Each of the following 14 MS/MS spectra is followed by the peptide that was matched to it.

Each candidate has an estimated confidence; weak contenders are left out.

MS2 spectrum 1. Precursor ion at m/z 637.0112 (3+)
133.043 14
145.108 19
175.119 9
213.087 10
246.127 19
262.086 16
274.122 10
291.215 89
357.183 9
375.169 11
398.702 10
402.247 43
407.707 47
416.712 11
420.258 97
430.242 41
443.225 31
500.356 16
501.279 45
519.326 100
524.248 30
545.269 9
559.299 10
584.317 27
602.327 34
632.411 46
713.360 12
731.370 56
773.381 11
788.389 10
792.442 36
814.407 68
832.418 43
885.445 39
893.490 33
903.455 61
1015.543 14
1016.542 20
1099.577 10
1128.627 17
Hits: {"[+144.1021]-VGEATETALTC[+57.0215]LVEK[+144.1021]": "secure"}
Formula: C76[13C]6H141N19[15N]2O28S | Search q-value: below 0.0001
Peak assignments: y3 (519.326) | y2 (420.258) | y1 (291.215) | b7-H2O (814.407) | b8 (903.455) | b6 (731.370) | y4 (632.411) | b4 (501.279) | a3 (402.247) | b7 (832.418) | b3 (430.242) | b8-H2O (885.445) | y5 (792.442) | b5 (602.327) | y6 (893.490) | b5-H2O (584.317) | b9 (1016.542) | tag ion (145.108) | int. C[+57.0215]L-CO (246.127) | int. TC[+57.0215] (262.086) | imm. C(cam) (133.043) | b6-H2O (713.360) | int. LTC[+57.0215] (375.169) | int. C[+57.0215]L (274.122) | b10-H2O (1099.577)

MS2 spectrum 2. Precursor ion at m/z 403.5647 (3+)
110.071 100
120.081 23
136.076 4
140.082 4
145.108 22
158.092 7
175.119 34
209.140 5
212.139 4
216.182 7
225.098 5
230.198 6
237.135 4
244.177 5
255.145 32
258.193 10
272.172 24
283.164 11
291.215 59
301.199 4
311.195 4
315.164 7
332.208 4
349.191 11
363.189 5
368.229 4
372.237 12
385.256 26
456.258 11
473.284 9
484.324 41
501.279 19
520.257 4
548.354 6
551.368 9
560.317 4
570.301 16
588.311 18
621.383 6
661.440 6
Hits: {"[+144.1021]-LNESHVLPR": "secure"}
Formula: C50[13C]3H89N16[15N]O15 | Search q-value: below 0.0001
Peak assignments: imm. H (110.071) | y4 (484.324) | y1 (175.119) | y2-NH3 (255.145) | y3 (385.256) | y2 (272.172) | tag ion (145.108) | b3 (501.279) | b4 (588.311) | b4-H2O (570.301) | b2 (372.237) | b1 (258.193) | a3 (473.284) | y1-NH3 (158.092) | y5 (621.383) | a1 (230.198) | b5 2+ (363.189) | int. HV-CO (209.140) | int. SH (225.098) | a4 (560.317) | y3-NH3 (368.229) | int. HV (237.135) | y5 2+ (311.195)

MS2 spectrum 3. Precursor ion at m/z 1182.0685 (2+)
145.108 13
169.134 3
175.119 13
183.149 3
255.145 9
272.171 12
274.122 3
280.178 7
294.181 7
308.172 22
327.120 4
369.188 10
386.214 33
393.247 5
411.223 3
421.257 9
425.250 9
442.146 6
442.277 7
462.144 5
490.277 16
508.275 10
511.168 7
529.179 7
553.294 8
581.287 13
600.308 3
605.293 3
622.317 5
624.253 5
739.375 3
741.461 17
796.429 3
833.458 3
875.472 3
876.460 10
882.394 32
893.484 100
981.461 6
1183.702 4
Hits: {"[+144.1021]-YLC[+57.0215]WDVLC[+57.0215]TDPPVVDNPR": "secure"}
Formula: C102[13C]3H159N26[15N]O31S2 | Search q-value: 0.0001
Peak assignments: y8 (893.484) | y3 (386.214) | b5 (882.394) | b1 (308.172) | b3 (581.287) | y1 (175.119) | tag ion (145.108) | y2 (272.171) | y8-NH3 (876.460) | int. PPVVD (508.275) | y3-NH3 (369.188) | b2 (421.257) | y2-NH3 (255.145) | a3 (553.294) | int. PPV (294.181) | a1 (280.178) | b6 (981.461) | int. PPVVDN (622.317) | int. C[+57.0215]WD (462.144) | int. PPVV (393.247) | y8-H2O (875.472) | y7 (796.429) | y5 (600.308) | int. LC[+57.0215] (274.122) | int. PVVD (411.223)

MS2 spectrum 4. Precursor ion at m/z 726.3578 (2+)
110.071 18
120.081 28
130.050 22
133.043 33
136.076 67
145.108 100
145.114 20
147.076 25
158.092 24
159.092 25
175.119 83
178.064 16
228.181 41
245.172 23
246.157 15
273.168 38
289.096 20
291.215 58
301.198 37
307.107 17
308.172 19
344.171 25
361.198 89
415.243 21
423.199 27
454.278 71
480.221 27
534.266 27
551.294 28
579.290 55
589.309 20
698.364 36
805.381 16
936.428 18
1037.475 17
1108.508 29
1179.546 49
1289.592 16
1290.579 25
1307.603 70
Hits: {"[+144.1021]-QAATMSEVEWR": "secure"}
Formula: C59[13C]3H98N17[15N]O20S | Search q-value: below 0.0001
Peak assignments: tag ion (145.108) | y2 (361.198) | y1 (175.119) | y10 (1179.546) | b1 (273.168) | y9 (1108.508) | y2-NH3 (344.171) | imm. W (159.092) | y1-NH3 (158.092) | a1 (245.172) | b3 (415.243) | y4 (589.309) | y7 (936.428) | y8 (1037.475) | y6 (805.381)

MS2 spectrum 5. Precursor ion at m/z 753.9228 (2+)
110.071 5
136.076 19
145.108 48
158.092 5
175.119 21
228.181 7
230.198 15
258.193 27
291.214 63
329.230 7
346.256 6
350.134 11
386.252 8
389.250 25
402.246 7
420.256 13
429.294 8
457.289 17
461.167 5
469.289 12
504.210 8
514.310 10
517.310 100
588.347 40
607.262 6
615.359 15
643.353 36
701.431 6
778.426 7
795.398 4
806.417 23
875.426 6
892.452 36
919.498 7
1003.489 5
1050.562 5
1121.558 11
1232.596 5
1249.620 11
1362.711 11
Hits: {"[+144.1021]-LAQGEYIAPEK[+144.1021]": "secure"}
Formula: C63[13C]6H111N15[15N]2O20 | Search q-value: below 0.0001
Peak assignments: y3 (517.310) | y1 (291.214) | tag ion (145.108) | y4 (588.347) | b5 (643.353) | b1 (258.193) | b6 (806.417) | imm. Y (136.076) | b3 (457.289) | a1 (230.198) | a5 (615.359) | y2 (420.256) | int. GEY (350.134) | b4 (514.310) | a3 (429.294) | b2 (329.230) | y2-H2O (402.246) | b7 (919.498) | a6 (778.426) | y5 (701.431) | y8 (1050.562)

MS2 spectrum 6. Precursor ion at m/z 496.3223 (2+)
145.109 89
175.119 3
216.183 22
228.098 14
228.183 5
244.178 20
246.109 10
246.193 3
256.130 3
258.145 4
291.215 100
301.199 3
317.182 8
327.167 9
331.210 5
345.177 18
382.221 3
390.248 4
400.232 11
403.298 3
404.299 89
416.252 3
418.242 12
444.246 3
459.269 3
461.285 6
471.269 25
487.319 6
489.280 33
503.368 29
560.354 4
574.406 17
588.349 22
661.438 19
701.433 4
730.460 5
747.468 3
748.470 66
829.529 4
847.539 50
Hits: {"[+144.1021]-VSSAVLK[+144.1021]": "secure"}
Formula: C39[13C]6H82N10[15N]2O12 | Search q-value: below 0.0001
Peak assignments: y1 (291.215) | tag ion (145.109) | y2 (404.299) | y6 (748.470) | b4 (489.280) | y3 (503.368) | b4-H2O (471.269) | b5 (588.349) | a1 (216.183) | b1 (244.178) | y5 (661.438) | int. SSAV (345.177) | y4 (574.406) | int. SSA-H2O (228.098) | b3 (418.242) | b3-H2O (400.232) | int. SSA (246.109) | a4 (461.285) | parent-H2O 2+ (487.319) | b2 (331.210) | y6-H2O (730.460) | int. SAV (258.145) | a3 (390.248) | a5 (560.354) | b6 (701.433)

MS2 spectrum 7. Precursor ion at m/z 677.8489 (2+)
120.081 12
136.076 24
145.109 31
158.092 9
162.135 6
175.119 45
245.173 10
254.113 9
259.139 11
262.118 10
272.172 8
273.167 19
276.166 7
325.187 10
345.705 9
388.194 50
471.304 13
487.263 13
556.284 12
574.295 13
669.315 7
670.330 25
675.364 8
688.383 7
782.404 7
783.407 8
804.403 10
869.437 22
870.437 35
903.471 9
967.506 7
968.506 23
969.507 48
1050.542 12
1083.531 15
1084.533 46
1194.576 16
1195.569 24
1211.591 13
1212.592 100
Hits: {"[+144.1021]-QDVSIFNMTR": "secure"}
Formula: C55[13C]3H95N16[15N]O18S | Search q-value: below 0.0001
Peak assignments: b2 (388.194) | y1 (175.119) | tag ion (145.109) | b1 (273.167) | b4 (574.295) | b3 (487.263) | imm. F (120.081) | b4-H2O (556.284) | y2-NH3 (259.139) | a1 (245.173) | y1-NH3 (158.092) | y2 (276.166) | y8 (967.506)

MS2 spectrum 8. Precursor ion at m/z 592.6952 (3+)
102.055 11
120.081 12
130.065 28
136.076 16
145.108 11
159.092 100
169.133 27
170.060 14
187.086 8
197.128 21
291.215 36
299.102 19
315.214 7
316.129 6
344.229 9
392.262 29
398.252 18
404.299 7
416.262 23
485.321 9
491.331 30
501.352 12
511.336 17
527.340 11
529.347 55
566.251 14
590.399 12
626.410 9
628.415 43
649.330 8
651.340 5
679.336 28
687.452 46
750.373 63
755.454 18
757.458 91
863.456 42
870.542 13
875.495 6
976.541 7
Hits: {"[+144.1021]-FC[+57.0215]NLALLLPVVTK[+144.1021]": "secure"}
Formula: C78[13C]6H142N18[15N]2O19S | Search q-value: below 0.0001
Peak assignments: b5 (750.373) | y5 (687.452) | b6 (863.456) | y1 (291.215) | y3 (491.331) | y2 (392.262) | b4 (679.336) | b3 (566.251) | imm. F (120.081) | y4 (590.399) | tag ion (145.108) | y5 2+ (344.229) | b7 (976.541) | a4 (651.340)

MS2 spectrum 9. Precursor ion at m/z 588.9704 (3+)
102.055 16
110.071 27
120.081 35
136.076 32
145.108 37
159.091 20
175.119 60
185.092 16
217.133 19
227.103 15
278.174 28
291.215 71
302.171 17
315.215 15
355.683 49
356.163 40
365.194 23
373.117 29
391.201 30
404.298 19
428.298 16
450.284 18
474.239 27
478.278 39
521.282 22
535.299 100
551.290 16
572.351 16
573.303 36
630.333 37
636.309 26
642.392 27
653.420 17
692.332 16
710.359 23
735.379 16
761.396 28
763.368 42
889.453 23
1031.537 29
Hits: {"[+144.1021]-QTQAGLESAVDAFQR": "probable"}
Formula: C72[13C]3H121N22[15N]O26 | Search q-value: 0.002
Peak assignments: y1 (175.119) | b5 (630.333) | tag ion (145.108) | imm. F (120.081) | y5 (636.309) | y4 (521.282) | y6 (735.379) | imm. E (102.055)

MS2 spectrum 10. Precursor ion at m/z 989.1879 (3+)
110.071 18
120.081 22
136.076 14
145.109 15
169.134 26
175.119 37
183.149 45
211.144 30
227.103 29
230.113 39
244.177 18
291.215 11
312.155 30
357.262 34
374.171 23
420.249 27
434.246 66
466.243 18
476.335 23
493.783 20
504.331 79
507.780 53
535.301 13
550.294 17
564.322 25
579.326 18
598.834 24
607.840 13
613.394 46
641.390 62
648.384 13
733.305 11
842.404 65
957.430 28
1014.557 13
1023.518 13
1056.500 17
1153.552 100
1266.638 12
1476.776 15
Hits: {"[+144.1021]-VIFHPEFLSSTSPLLPVDYEEFVR": "secure"}
Formula: C138[13C]3H209N30[15N]O39 | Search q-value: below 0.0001
Peak assignments: y9 (1153.552) | b3 (504.331) | b6 2+ (434.246) | y6 (842.404) | b4 (641.390) | b7 2+ (507.780) | a4 (613.394) | int. PL-CO (183.149) | y1 (175.119) | b2 (357.262) | int. PL (211.144) | int. PVD (312.155) | int. PE (227.103) | y7 (957.430) | b8 2+ (564.322) | b9-H2O 2+ (598.834) | a3 (476.335) | int. PEF (374.171) | imm. F (120.081) | imm. H (110.071) | b1 (244.177) | y4 (550.294) | y8 (1056.500) | y12 (1476.776) | tag ion (145.109) | imm. Y (136.076) | b7 (1014.557) | b9 2+ (607.840) | y10 (1266.638) | int. PVDYEE (733.305)

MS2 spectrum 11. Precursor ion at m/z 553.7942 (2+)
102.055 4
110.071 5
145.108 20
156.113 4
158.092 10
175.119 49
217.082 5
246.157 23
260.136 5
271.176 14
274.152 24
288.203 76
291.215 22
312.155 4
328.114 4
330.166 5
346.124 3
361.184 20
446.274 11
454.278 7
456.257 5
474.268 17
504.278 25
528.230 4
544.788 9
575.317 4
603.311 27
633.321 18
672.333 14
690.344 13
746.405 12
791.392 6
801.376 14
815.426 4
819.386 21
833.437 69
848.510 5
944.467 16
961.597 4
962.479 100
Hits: {"[+144.1021]-ESIESEIR": "secure"}
Formula: C43[13C]3H79N12[15N]O18 | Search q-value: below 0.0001
Peak assignments: y2 (288.203) | y7 (833.437) | y1 (175.119) | b4 (603.311) | y4 (504.278) | b1 (274.152) | a1 (246.157) | b6 (819.386) | b2 (361.184) | tag ion (145.108) | y5 (633.321) | b3 (474.268) | b5-H2O (672.333) | y2-NH3 (271.176) | b6-H2O (801.376) | b5 (690.344) | y6 (746.405) | a3 (446.274) | y1-NH3 (158.092) | parent-H2O 2+ (544.788) | a6 (791.392) | int. ES (217.082) | b3-H2O (456.257) | int. SIE (330.166) | y7-H2O (815.426) | int. SIE-H2O (312.155) | int. ESE-H2O (328.114) | a4 (575.317) | imm. E (102.055) | int. ESE (346.124)

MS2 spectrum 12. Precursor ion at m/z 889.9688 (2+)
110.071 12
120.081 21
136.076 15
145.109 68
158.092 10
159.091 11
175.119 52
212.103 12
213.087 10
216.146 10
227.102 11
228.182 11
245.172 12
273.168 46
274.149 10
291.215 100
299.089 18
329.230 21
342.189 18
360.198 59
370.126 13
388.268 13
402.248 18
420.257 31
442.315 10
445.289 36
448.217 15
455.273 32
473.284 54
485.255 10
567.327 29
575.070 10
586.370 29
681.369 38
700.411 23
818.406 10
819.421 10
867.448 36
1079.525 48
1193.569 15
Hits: {"[+144.1021]-QSIINPDWNFEK[+144.1021]": "secure"}
Formula: C76[13C]6H123N19[15N]2O23 | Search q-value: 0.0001
Peak assignments: y1 (291.215) | tag ion (145.109) | b2 (360.198) | b3 (473.284) | y7 (1079.525) | b1 (273.168) | y4 (681.369) | y5 (867.448) | a3 (445.289) | b3-H2O (455.273) | y2 (420.257) | b4 (586.370) | y3 (567.327) | b5 (700.411) | imm. F (120.081) | y2-H2O (402.248) | b2-H2O (342.189) | y8 (1193.569) | a1 (245.172) | int. NP (212.103) | imm. W (159.091) | int. PD (213.087)

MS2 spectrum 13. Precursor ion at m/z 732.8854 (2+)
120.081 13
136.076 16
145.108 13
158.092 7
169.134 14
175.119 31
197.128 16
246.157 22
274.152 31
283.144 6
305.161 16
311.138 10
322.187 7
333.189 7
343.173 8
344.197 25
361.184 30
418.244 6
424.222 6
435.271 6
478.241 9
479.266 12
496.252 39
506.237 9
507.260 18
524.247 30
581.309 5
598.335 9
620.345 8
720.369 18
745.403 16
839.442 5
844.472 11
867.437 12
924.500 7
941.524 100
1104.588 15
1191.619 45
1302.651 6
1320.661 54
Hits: {"[+144.1021]-ESYPVFYLFR": "secure"}
Formula: C70[13C]3H101N14[15N]O17 | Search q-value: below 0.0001
Peak assignments: y7 (941.524) | y9 (1191.619) | a3 (496.252) | y1 (175.119) | b1 (274.152) | b3 (524.247) | b2 (361.184) | int. PVF (344.197) | a1 (246.157) | int. YPVF (507.260) | b5 (720.369) | y5 (745.403) | y2-NH3 (305.161) | imm. Y (136.076) | int. PV (197.128) | y8 (1104.588) | int. PV-CO (169.134) | imm. F (120.081) | tag ion (145.108) | b6 (867.437) | y6 (844.472) | int. FY (311.138) | y4 (598.335) | b3-H2O (506.237) | b2-H2O (343.173) | int. PVFYL (620.345) | y2 (322.187) | a2 (333.189) | y1-NH3 (158.092) | y7-NH3 (924.500) | int. FYL (424.222) | y3-NH3 (418.244) | y3 (435.271) | int. FY-CO (283.144) | y4-NH3 (581.309) | a6 (839.442)

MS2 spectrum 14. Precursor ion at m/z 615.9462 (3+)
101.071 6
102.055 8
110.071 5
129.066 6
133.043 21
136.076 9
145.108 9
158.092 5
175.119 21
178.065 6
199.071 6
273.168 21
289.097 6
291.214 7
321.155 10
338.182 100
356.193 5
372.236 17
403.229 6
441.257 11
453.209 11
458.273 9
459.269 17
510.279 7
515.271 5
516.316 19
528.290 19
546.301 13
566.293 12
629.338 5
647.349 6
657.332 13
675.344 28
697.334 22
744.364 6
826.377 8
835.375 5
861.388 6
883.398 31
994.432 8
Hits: {"[+144.1021]-QVSSEC[+57.0215]QGEMLDYR": "secure"}
Formula: C72[13C]3H120N21[15N]O28S2 | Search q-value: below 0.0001
Peak assignments: y2 (338.182) | y7 (883.398) | b5 (675.344) | y5 (697.334) | b1 (273.168) | y1 (175.119) | imm. C(cam) (133.043) | b4-H2O (528.290) | b2 (372.236) | b3 (459.269) | b5-H2O (657.332) | b4 (546.301) | y4 (566.293) | y3 (453.209) | b3-H2O (441.257) | y2-NH3 (321.155) | imm. Y (136.076) | tag ion (145.108) | y8-NH3 (994.432) | y6 (826.377) | imm. E (102.055) | imm. Q (101.071) | a5 (647.349) | int. C[+57.0215]Q (289.097) | y1-NH3 (158.092) | b6 (835.375)

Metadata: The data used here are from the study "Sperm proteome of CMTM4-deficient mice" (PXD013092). The sample under study is from Mus musculus. Conditions of this sample: material: sperm; itraq mix: Cmtm4 knockout and wild type. Cleavage enzyme: trypsin. The instrument was Q Exactive.